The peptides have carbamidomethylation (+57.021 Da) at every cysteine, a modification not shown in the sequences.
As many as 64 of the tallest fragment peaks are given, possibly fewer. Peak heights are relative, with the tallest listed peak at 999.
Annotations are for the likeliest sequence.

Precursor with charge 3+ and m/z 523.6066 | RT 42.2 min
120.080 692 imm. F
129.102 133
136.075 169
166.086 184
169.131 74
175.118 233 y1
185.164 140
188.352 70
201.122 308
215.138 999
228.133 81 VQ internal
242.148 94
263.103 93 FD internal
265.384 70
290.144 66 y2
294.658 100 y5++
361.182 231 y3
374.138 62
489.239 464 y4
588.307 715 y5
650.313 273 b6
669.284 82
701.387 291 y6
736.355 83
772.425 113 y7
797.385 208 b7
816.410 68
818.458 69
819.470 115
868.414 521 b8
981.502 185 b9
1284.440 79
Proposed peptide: KGTTFDFAIVQADR
Est. probability: 99%
Modified residues: none | Calculated mass: 1567.7995 Da | Share of listed intensity explained: 60% | Bonds covered: 8 of 13 | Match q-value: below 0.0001 | Source protein: Probable histone deacetylase complex subunit SAP18 (C16C10.4, Q09250) | Organism: Caenorhabditis elegans | Measured neutral mass: 1567.798 Da

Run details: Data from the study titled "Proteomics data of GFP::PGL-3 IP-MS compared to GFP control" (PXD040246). This sample is of Caenorhabditis elegans origin. Sample conditions: material: embryos; treatment: heat stress (26 °C); extract: GFP-Trap immunoprecipitation. Proteins were proteolysed with trypsin. The mass spectrometer used was Orbitrap Exploris 480, with HCD as the fragmentation method.